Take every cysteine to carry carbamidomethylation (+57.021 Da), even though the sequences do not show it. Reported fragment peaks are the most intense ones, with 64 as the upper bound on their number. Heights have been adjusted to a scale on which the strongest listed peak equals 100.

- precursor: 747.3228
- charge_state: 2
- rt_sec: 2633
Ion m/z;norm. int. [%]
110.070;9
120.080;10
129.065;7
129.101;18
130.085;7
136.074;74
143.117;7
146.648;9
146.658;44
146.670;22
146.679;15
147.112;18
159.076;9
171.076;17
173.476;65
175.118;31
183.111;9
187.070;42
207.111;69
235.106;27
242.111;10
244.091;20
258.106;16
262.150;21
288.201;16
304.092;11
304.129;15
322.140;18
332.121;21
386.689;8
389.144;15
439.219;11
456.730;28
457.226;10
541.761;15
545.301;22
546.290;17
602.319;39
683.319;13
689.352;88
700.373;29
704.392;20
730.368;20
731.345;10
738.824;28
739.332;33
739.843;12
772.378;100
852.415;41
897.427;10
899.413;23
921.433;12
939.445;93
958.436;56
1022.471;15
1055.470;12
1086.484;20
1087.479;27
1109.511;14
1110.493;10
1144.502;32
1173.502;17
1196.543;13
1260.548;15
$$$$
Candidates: {"EGYGEGEPEEEIR": "almost certain, 99%"}
Mods: none
Calculated monoisotopic mass: 1492.6318 Da
Share of listed intensity explained: 30%
Bond coverage: 7 of 12
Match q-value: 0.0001
Organism: Labeo rohita
Measured neutral mass: 1492.631 Da
Ions assigned: y1+ at 175.118; y2+ at 288.201; y6+ at 772.378; y6++ at 386.689; y8+ at 958.436; y9+ at 1087.479; y10+ at 1144.502; b2+ at 187.070; b3-H2O+ at 332.121; b4-H2O+ at 389.144; a2+ at 159.076; a3+ at 322.140; int GEG at 244.091; imm(Y) at 136.074
Likely co-fragmented peptide: SFSSM(+15.99)SYSGPSVSR, 2+, precursor 747.83. Ions: b2+ at 235.106; y2+ at 262.150; y5+ at 545.301; y6+ at 602.319; y7+ at 689.352; y8+ at 852.415; y9+ at 939.445; y10+ at 1086.484; y12+ at 1260.548

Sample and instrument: Origin (species): Labeo rohita. The sample: material: intestine tissue; treatment: vehicle (PBS injection); time: 48 hours post infection. The enzyme used for digestion was trypsin. Fragment spectra were generated by HCD and measured on Orbitrap Fusion.